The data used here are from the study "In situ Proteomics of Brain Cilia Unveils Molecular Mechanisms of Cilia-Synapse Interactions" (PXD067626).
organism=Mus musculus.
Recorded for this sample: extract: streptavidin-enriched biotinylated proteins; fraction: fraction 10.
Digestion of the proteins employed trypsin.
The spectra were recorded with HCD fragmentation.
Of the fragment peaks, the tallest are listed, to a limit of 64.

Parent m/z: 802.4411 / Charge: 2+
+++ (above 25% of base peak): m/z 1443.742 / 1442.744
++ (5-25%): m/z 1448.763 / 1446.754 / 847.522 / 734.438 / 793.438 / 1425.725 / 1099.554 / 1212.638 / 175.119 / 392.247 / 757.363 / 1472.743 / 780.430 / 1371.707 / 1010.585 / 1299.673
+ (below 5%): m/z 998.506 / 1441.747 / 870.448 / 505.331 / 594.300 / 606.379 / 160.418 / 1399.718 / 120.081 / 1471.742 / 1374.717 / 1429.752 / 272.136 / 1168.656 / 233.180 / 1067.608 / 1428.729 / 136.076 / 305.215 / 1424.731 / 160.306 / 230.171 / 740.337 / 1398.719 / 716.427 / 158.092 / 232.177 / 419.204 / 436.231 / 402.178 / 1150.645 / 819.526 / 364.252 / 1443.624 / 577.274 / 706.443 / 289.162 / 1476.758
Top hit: [TMTpro]-SLTQIYGTFNR, probability 99%
Elemental formula: C66[13C]7H115N17[15N]2O21; Calculated mass: 1602.8690 Da; Mass error: -0.9 ppm; Intensity explained: 33%; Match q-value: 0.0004; Source protein: Cytoplasmic dynein 1 heavy chain 1 (Dync1h1, Q9JHU4); Organism: Mus musculus; Measured neutral mass: 1602.868 Da; Cleavage: one end was not made by the enzyme; Order not shown by the fragments: none
Identified fragments: [(120.081, "immonium F"), (136.076, "immonium Y"), (158.092, "y1-NH3"), (175.119, "y1"), (272.136, "y2-NH3"), (289.162, "y2"), (305.215, "tag ion"), (364.252, "a1"), (392.247, "b1"), (419.204, "y3-NH3"), (436.231, "y3"), (505.331, "b2"), (577.274, "y5-NH3"), (594.300, "y5"), (606.379, "b3"), (706.443, "a4"), (716.427, "b4-H2O"), (734.438, "b4"), (740.337, "y6-NH3"), (757.363, "y6"), (793.438, "precursor-H2O++"), (819.526, "a5"), (847.522, "b5"), (870.448, "y7"), (998.506, "y8"), (1010.585, "b6"), (1067.608, "b7"), (1099.554, "y9"), (1150.645, "b8-H2O"), (1168.656, "b8"), (1212.638, "y10")]